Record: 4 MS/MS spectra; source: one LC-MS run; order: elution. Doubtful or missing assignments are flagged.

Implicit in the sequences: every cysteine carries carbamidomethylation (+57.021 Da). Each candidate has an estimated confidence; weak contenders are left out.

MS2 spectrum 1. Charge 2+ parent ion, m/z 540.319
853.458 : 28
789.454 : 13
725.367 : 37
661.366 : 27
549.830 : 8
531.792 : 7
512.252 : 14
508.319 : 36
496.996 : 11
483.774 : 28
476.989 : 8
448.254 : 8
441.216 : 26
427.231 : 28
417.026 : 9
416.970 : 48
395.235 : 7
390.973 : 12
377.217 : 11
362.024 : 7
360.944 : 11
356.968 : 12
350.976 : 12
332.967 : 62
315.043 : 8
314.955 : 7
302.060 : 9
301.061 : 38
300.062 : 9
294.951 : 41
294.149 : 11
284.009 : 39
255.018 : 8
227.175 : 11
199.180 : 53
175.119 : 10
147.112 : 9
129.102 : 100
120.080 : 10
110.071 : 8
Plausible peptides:
  LLKNVAFM(+15.99)K	99%
Assignments:
- 147.112: y1 +K
- 294.149: y2 +M(+15.99)
- 441.216: y3 +F
- 512.252: y4 +A
- 725.367: y6 +NV
- 853.458: y7 +K
- 427.231: y7++
- 483.774: y8++ +L
- 227.175: b2 +LL
- 129.102: y1-H2O
- 377.217: y3-CH4SO
- 448.254: y4-CH4SO
- 661.366: y6-CH4SO
- 395.235: y7-CH4SO++
- 199.180: a2
- 508.319: p-CH4SO++
- 120.080: F immonium

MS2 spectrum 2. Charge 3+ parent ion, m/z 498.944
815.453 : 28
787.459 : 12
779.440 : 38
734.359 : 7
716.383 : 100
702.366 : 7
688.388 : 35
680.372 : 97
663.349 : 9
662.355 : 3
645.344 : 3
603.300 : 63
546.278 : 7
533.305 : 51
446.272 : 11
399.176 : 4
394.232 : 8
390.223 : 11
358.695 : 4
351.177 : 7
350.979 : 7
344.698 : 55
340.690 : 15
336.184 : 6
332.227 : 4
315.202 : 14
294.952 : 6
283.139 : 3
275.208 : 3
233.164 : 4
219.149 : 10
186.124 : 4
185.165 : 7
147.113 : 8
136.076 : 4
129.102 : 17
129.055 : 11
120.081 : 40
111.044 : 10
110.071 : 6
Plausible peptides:
  ANRGFGIVFSNGKK	99%
Assignments:
- 147.113: y1 +K
- 275.208: y2 +K
- 332.227: y3 +G
- 446.272: y4 +N
- 533.305: y5 +S
- 680.372: y6 +F
- 340.690: y6++
- 779.440: y7 +V
- 390.223: y7++
- 546.278: b5
- 603.300: b6 +G
- 716.383: b7 +I
- 358.695: b7++
- 815.453: b8 +V
- 129.102: y1-H2O
- 315.202: y3-NH3
- 662.355: y6-H2O
- 663.349: y6-NH3
- 688.388: a7
- 787.459: a8
- 186.124: int(GK)
- 120.081: F immonium

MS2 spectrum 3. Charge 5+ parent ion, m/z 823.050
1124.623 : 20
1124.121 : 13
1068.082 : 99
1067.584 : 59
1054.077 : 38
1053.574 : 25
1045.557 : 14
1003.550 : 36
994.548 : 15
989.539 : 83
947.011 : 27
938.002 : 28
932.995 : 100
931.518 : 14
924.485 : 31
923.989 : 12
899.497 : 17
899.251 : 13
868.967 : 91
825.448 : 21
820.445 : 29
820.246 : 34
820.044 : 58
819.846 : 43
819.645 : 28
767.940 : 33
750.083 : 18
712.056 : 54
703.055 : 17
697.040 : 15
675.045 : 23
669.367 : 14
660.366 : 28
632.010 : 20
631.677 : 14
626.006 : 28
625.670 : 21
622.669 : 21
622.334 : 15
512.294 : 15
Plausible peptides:
  DFQKVAHFIHRGIELTLQIQSDTGVRATLKEFKER	60%
Assignments:
- 767.940: y13++
- 512.294: y13+++
- 825.448: y14++ +D
- 868.967: y15++ +S
- 932.995: y16++ +Q
- 622.334: y16+++
- 989.539: y17++ +I
- 1053.574: y18++ +Q
- 947.011: b16++
- 631.677: b16+++
- 1003.550: b17++ +L
- 669.367: b17+++
- 1067.584: b18++ +Q
- 712.056: b18+++
- 1124.121: b19++ +I
- 923.989: y16-H2O++
- 924.485: y16-NH3++
- 938.002: b16-H2O++
- 994.548: b17-H2O++
- 819.645: p-NH3^5
- 622.669: y16+++ M+1
- 632.010: b16+++ M+1
- 819.846: p-NH3^5 M+1
- 820.044: p-NH3^5 M+2
- 820.246: p-NH3^5 M+3
- 1054.077: y18++ M+1
- 1068.082: b18++ M+1
- 1124.623: b19++ M+1

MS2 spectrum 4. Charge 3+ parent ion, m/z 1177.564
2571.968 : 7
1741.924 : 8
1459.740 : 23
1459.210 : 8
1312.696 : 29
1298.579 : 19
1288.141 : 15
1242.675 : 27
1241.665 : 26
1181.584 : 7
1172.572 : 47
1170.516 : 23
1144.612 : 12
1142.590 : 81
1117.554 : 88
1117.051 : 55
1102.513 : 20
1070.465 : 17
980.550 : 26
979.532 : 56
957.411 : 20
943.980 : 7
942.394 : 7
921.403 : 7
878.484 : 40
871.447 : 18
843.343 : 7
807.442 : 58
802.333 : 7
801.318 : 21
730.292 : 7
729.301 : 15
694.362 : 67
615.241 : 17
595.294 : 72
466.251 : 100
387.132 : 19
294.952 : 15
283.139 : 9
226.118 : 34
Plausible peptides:
  LDPQ(+0.98)CWGVNVQPYSGSPANFAVYTALVEPHGR	90%
Assignments:
- 466.251: y4
- 595.294: y5 +E
- 694.362: y6 +V
- 807.442: y7 +L
- 878.484: y8 +A
- 979.532: y9 +T
- 1142.590: y10 +Y
- 1241.665: y11 +V
- 1312.696: y12 +A
- 1459.740: y13 +F
- 1741.924: y16 +PAN
- 871.447: y16++
- 1117.051: y21++
- 615.241: b5
- 801.318: b6 +W
- 957.411: b8 +GV
- 1170.516: b10 +NV
- 1298.579: b11 +Q
- 1172.572: y22-NH3++
- 226.118: int(QP)
- 283.139: int(PAN)
- 387.132: int(PQ(+0.98)C)
- 729.301: int(PQ(+0.98)CWGV)
- 1117.554: y21++ M+1
- 1242.675: y11 M+1

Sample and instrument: Species: Homo sapiens. Peptides were produced with trypsin as the protease. Peptide fragmentation: HCD.